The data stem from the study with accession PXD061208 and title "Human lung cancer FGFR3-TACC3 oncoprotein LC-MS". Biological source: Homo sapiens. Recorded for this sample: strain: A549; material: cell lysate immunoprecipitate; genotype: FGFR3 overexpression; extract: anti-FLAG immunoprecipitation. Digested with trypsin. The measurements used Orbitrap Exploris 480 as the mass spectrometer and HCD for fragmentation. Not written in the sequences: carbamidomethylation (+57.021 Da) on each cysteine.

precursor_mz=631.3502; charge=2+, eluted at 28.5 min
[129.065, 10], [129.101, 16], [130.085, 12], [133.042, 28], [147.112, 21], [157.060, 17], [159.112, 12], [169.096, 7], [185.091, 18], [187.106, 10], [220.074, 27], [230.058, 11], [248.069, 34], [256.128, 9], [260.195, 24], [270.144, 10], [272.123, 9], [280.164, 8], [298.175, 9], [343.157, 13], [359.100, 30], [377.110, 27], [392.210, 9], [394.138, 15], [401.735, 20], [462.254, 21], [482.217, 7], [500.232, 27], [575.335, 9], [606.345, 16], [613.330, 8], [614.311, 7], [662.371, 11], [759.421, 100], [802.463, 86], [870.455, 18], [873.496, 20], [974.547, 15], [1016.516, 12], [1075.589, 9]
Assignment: VSTTAPVTLASSK (0.99)
Molecular formula: C54H96N14O20; Mass error: -5.3 ppm; Explained intensity: 36%; Bond coverage: 7 of 12; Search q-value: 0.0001; From protein: Probable JmjC domain-containing histone demethylation protein 2C (JMJD1C, Q15652); Species: Homo sapiens; Neutral mass: 1260.686 Da
Fragment assignments: y8 = 802.463 | y1 = 147.112 | y8^2 = 401.735 | y9 = 873.496 | y1-18 = 129.101 | y6 = 606.345 | y10 = 974.547 | y1-17 = 130.085 | a2 = 159.112 | b3-18 = 270.144 | b2 = 187.106 | int PVT = 298.175 | y4 = 392.210 | y11 = 1075.589 | int PVT-18 = 280.164 | b2-18 = 169.096
Another precursor seems to contribute: CSEQPSISDIK, 2+, precursor 632.29. Ions: b2 = 248.069 | y2 = 260.195 | b3 = 377.110 | y4 = 462.254 | y5 = 575.335 | y6 = 662.371 | y7 = 759.421 | y9 = 1016.516